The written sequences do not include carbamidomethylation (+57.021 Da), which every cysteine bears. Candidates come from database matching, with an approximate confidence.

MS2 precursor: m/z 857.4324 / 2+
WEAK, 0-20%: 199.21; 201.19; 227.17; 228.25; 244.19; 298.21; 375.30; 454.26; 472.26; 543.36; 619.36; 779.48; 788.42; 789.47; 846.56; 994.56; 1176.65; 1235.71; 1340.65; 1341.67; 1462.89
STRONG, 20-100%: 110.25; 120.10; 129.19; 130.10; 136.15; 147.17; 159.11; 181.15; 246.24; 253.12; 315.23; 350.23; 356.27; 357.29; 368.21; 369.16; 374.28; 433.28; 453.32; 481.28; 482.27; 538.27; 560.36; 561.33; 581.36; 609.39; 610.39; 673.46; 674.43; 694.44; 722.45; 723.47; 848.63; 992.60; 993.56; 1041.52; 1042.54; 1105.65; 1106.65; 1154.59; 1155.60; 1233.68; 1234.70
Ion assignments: {"147.17": "y1 +K", "246.24": "y2 +V", "374.28": "y3 +Q", "560.36": "y4 +W", "673.46": "y5 +L", "788.42": "y6 +D", "992.60": "y8 +GF", "1105.65": "y9 +I", "1176.65": "y10 +A", "1233.68": "y11 +G", "253.12": "b2 +HD", "368.21": "b3 +D", "481.28": "b4 +I", "538.27": "b5 +G", "609.39": "b6 +A", "722.45": "b7 +I", "779.48": "b8 +G", "1041.52": "b10 +FD", "1154.59": "b11 +L", "1340.65": "b12 +W", "129.19": "y1-H2O", "228.25": "y2-H2O", "356.27": "y3-H2O", "357.29": "y3-NH3", "543.36": "y4-NH3", "350.23": "b3-H2O", "453.32": "a4", "581.36": "a6", "694.44": "a7", "848.63": "prec-H2O(2+)", "120.10": "immonium F", "159.11": "immonium W", "369.16": "b3 isotope", "482.27": "b4 isotope", "610.39": "b6 isotope", "723.47": "b7 isotope", "993.56": "y8 isotope", "1042.54": "b10 isotope", "1106.65": "y9 isotope", "1155.60": "b11 isotope", "1234.70": "y11 isotope"}
Peptide candidates:
* HDDIGAIGFDLWQVK (0.99)
Modifications: none
Elemental formula: C79H116N20O23
Monoisotopic mass: 1712.8522 Da
Bond coverage: 13 of 14
Protein match: Calreticulin (A0A913X949)
Order taken from the database: H1-D2

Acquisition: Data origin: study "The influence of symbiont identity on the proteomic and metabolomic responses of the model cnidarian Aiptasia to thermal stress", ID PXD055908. The sample comes from Exaiptasia diaphana. Cleavage enzyme: trypsin. Note that the data were acquired on Orbitrap Fusion Lumos with HCD fragmentation. MS2 resolution: low (0.5 m/z tolerance).